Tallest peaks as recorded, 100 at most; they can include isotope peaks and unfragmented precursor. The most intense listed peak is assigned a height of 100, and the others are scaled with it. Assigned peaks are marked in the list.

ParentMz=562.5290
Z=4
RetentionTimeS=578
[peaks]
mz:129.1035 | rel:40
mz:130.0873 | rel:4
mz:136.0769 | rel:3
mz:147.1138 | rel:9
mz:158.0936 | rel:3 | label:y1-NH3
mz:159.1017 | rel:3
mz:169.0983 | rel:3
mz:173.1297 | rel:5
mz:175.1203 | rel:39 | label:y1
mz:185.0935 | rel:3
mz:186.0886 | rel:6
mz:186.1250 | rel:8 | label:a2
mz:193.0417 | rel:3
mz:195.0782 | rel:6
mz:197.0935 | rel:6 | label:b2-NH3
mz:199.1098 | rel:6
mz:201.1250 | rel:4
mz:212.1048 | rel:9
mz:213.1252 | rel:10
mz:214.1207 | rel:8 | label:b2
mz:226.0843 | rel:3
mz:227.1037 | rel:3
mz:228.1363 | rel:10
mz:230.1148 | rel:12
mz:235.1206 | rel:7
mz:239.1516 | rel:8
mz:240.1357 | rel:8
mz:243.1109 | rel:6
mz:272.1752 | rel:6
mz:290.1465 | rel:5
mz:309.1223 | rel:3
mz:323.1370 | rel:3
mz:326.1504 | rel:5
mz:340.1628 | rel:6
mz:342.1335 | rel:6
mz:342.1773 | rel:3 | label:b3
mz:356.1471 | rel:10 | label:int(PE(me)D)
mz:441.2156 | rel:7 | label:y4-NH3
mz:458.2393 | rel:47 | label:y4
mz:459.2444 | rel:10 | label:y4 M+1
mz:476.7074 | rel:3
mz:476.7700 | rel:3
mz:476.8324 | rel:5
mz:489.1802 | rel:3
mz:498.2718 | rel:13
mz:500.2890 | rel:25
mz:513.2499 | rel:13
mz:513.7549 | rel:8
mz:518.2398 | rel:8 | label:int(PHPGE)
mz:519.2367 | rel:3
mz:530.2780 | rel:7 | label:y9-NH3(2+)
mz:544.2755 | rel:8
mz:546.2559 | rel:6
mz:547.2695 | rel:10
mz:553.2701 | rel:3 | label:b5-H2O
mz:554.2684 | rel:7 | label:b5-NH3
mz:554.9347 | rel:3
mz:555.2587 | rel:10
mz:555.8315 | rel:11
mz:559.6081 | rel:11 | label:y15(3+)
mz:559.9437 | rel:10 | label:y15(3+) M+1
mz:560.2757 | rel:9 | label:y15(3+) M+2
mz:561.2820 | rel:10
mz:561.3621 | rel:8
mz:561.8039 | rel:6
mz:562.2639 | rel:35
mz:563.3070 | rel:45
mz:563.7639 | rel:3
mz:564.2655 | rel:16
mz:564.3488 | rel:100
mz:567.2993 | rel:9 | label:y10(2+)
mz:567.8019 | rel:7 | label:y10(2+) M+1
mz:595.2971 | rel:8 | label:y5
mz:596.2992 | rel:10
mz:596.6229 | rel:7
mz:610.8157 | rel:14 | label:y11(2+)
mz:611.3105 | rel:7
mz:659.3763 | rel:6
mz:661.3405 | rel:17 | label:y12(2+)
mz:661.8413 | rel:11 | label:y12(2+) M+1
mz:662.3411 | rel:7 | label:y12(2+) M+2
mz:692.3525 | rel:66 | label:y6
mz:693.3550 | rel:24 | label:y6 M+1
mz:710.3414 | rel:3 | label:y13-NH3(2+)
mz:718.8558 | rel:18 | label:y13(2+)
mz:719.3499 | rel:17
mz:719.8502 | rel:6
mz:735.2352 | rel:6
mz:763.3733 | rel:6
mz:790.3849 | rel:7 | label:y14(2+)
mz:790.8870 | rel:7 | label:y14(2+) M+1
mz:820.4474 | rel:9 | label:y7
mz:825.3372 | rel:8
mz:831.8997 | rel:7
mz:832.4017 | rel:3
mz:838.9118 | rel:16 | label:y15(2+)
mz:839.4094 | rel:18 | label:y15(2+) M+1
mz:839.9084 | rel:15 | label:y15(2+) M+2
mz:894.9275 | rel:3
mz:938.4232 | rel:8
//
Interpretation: VNQTQPE(me)DTSGQQKPHPGER
Match confidence: probable, 85%
Modified residues: methylation on E7
Molecular formula: C92H147N31O35
Monoisotopic mass: 2246.0676 Da
Mass error: +8.6 ppm
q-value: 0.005
Precursor neutral mass: 2246.087 Da
Residues the ladder does not order: V1-N2, T4-Q5, G11-Q13, P17-E19

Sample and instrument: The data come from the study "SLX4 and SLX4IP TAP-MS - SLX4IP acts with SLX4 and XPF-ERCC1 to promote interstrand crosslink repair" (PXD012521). The sample was obtained from Homo sapiens. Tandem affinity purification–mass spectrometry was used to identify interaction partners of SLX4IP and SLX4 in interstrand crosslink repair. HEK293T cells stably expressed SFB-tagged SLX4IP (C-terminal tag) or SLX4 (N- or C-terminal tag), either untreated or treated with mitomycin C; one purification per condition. Recorded for this sample: strain: HEK293T; material: cells; genotype: stable expression of C-terminal SFB-tagged SLX4IP; treatment: untreated; extract: tandem affinity purification (streptavidin and S-protein beads). Protein cleavage by trypsin. Acquisition: HCD on Q Exactive.